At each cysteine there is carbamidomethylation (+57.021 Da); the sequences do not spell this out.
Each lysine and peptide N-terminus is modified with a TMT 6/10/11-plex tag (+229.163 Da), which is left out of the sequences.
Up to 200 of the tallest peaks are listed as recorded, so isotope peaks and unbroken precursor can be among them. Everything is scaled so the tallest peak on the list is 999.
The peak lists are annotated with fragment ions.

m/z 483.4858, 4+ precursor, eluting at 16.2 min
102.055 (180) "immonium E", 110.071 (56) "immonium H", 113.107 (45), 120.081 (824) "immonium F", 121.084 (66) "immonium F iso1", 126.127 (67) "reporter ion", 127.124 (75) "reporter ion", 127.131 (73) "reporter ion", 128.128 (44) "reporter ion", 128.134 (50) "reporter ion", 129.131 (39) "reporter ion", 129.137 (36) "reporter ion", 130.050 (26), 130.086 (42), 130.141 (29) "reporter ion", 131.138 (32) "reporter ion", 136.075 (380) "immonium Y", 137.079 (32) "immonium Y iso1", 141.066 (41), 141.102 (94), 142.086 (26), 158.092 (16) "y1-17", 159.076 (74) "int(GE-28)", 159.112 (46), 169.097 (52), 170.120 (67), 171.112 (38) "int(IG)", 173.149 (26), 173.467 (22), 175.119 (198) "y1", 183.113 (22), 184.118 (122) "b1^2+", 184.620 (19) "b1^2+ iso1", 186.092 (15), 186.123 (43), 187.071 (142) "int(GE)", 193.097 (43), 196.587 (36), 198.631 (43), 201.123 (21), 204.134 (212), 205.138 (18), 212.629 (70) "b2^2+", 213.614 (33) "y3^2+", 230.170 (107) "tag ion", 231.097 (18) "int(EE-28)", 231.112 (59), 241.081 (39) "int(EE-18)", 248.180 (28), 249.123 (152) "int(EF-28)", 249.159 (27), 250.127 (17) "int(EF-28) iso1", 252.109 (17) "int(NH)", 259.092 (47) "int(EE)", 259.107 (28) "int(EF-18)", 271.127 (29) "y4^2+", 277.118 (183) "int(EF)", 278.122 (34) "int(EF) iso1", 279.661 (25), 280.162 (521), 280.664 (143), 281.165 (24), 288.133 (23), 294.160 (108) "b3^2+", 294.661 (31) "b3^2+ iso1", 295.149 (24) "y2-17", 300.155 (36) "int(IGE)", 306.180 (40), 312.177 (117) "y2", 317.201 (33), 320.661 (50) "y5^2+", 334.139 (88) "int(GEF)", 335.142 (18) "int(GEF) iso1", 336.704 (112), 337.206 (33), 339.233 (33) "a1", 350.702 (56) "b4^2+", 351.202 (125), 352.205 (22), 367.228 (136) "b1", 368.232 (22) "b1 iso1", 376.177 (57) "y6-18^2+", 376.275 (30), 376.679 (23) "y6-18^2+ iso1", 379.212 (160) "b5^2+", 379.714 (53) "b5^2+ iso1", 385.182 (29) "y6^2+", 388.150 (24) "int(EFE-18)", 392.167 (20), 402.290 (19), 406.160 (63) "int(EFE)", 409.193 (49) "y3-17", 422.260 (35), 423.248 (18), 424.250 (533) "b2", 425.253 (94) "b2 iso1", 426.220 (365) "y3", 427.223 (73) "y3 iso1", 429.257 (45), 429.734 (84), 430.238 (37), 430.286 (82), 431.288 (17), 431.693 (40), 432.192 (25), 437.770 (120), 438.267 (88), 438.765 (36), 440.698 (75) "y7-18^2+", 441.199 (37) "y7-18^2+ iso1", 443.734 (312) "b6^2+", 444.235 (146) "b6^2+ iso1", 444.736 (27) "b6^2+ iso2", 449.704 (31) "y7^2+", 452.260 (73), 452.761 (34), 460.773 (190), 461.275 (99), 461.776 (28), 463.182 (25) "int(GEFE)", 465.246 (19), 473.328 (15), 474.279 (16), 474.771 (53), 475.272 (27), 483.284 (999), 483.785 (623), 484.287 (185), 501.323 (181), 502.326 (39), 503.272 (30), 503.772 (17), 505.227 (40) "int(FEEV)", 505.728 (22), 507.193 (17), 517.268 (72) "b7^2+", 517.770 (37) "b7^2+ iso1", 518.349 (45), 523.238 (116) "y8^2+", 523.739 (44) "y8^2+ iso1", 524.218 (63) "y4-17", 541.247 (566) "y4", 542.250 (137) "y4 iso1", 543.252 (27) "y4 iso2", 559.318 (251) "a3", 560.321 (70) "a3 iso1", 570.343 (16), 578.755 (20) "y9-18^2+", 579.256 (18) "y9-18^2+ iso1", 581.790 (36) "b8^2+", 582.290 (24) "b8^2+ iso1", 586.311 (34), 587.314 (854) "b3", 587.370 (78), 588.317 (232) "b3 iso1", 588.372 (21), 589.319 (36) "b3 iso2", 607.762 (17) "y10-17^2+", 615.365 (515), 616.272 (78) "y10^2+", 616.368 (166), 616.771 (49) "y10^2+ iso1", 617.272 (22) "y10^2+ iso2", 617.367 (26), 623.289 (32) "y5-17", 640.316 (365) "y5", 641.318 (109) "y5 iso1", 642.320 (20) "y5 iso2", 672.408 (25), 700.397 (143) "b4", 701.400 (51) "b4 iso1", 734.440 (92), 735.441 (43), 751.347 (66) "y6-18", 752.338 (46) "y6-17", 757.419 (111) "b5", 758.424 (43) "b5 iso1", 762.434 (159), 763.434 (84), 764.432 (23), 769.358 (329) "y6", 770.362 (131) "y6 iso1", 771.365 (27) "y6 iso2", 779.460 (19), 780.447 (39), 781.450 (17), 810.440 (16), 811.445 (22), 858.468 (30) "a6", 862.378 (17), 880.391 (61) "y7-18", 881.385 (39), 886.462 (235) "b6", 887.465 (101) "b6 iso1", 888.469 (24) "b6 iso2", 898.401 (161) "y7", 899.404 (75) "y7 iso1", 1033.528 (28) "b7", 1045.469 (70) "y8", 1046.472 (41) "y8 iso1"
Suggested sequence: HGYIGEFEEVDNHR
Probability correct: 99%
Competing matches: none in contention
Mods: only the fixed ones
Formula: C82[13C]4H124N23[15N]O27
Precursor mass error: -1.6 ppm
Explained intensity: 62%
Backbone bonds with an ion: 13 of 13
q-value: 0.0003
Measured neutral mass: 1929.914 Da
Order taken from the database: none

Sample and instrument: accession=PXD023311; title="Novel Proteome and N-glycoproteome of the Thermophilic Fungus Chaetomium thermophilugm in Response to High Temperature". Source species: Thermochaetoides thermophila. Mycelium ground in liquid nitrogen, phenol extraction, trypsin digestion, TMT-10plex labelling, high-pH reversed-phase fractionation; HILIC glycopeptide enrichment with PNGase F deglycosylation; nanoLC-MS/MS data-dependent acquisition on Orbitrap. Sample conditions: strain: CGMCC 3.17990; material: mycelium; medium: CCM medium; time: 3 days growth; temperature: 30, 50 and 55 °C mixed in one TMT set; fraction: 12. Proteolysis: trypsin. The instrument was Q Exactive Plus, and the fragmentation method was HCD.